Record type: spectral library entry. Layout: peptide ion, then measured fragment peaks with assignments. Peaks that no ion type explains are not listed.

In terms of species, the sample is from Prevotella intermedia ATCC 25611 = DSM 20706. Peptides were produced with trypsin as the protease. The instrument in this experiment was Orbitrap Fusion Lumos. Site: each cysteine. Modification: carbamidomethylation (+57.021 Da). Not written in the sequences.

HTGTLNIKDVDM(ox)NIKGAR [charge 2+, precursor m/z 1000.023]
110.07[15] immonium H
175.12[10] y1
239.11[17] b2
303.18[9] y3
377.11[7] internal DM(ox)N
379.17[10] b4-H2O
476.18[7] internal VDM(ox)N
492.26[9] b5-H2O
624.31[7] b6
737.39[15] b7
741.44[19] y7-CH4SO
856.46[8] y8-CH4SO
865.49[8] b8
899.50[9] y17-CH4SO++
920.46[6] y8
931.49[11] y17++
955.54[16] y9-CH4SO
968.02[100] precursor-CH4SO++
991.01[19] precursor-H2O++
1019.53[12] y9
1134.55[9] y10
1194.61[8] b11
1198.65[26] y11-CH4SO
1262.66[13] y11
1311.73[14] y12-CH4SO
1425.78[12] y13-CH4SO
1489.77[8] y13
Conf.: 99%

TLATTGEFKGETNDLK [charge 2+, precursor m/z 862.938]
129.10[23] y1-H2O
130.09[13] y1-NH3
147.11[26] y1
173.09[8] internal AT
187.14[100] a2
215.14[84] b2
260.20[44] y2
276.17[10] internal FK
286.18[31] b3
288.12[7] internal TGE
369.21[10] b4-H2O
375.22[7] y3
387.22[8] b4
470.26[7] b5-H2O
489.27[7] y4
590.31[18] y5
619.31[9] y11++
669.83[12] y12++
720.35[24] y13++
746.87[7] y14-H2O++
755.87[31] y14++
758.37[8] y7-H2O
776.38[55] y7
812.41[7] y15++
853.93[10] precursor-H2O++
904.47[25] y8
1051.54[30] y9
1237.60[41] y11
1338.65[31] y12
1439.70[21] y13
1465.68[14] b14
1510.74[23] y14
Conf.: 99%